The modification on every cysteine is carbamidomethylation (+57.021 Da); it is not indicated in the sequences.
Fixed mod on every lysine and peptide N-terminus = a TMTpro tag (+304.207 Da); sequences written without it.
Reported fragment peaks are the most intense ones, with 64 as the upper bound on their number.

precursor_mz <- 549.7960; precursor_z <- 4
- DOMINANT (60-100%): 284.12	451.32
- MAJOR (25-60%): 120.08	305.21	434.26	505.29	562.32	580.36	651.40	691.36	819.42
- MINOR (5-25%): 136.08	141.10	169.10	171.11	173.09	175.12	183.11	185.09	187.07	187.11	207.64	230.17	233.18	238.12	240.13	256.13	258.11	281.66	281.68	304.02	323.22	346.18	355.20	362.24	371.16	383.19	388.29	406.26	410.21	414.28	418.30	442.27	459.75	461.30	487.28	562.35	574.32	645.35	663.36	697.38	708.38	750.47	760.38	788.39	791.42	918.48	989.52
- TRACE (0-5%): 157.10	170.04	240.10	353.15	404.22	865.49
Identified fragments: 451.32: y1 +K; 580.36: y2 +E; 651.40: y3 +A; 750.47: y4 +V; 865.49: y5 +D; 434.26: b1 +E; 505.29: b2 +A; 562.32: b3 +G; 691.36: b4 +E; 819.42: b5 +Q; 918.48: b6 +V; 989.52: b7 +A; 562.35: y2-H2O; 281.68: y2-H2O++; 487.28: b2-H2O; 406.26: a1; 663.36: a4; 791.42: a5; 141.10: PA-CO internal; 157.10: SP-CO internal; 169.10: PA internal; 171.11: VA internal; 185.09: SP internal; 187.07: GE internal; 238.12: SPA-H2O internal; 240.10: EQ-H2O internal; 256.13: SPA internal; 258.11: EQ internal; 284.12: PAD internal; 371.16: SPAD internal; 383.19: PADV internal; 305.21: tag ion
Best candidate: EAGEQVASSPADVAEK
ID confidence: 99%
Could also be: none close
Elemental formula: C81[13C]14H156N20[15N]4O34 | Monoisotopic mass: 2195.1567 Da | Explained intensity: 68% | Observed mass: 2195.155 Da | Order not shown by the fragments: S8-A11

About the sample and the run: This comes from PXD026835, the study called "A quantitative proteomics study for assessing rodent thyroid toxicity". Material from Rattus norvegicus was analysed. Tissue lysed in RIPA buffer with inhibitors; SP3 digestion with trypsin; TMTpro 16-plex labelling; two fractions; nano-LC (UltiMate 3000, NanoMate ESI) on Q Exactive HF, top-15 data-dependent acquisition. Sample details: strain: Wistar (RjHan:WI), male; material: liver; fraction: 2. Proteolysis was carried out with trypsin. Data were collected with HCD fragmentation on Q Exactive HF.